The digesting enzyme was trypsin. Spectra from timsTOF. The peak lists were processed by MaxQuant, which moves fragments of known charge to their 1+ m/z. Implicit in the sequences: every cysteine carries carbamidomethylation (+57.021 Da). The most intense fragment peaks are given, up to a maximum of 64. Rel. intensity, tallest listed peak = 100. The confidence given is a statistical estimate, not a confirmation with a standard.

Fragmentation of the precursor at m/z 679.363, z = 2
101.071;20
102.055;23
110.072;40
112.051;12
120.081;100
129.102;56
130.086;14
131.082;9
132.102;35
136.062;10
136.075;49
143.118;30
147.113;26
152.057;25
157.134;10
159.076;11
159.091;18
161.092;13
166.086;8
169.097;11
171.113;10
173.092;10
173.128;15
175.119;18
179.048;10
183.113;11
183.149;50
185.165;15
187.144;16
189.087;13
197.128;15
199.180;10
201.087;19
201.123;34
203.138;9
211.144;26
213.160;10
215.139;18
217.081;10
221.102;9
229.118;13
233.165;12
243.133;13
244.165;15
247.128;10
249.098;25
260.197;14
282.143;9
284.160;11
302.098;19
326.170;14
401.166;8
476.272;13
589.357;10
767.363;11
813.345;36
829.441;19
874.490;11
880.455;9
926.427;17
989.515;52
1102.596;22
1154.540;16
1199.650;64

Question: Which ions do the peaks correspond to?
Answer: 102.06 = immonium E | 129.10 = y1-H2O | 130.09 = y1-NH3 | 131.08 = a2 | 147.11 = y1 | 159.08 = b2 | 260.20 = y2 | 476.27 = y4 | 589.36 = y5 | 874.49 = y8 | 989.52 = y9 | 1102.60 = y10 | 1199.65 = y11

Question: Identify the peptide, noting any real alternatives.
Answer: ASPLDDAVLSELK
Conf.: 0.99
Alternatives: none found

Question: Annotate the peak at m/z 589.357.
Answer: m/z 589.357 is assigned as y5, that is, the last 5 residues (LSELK), charge 1+.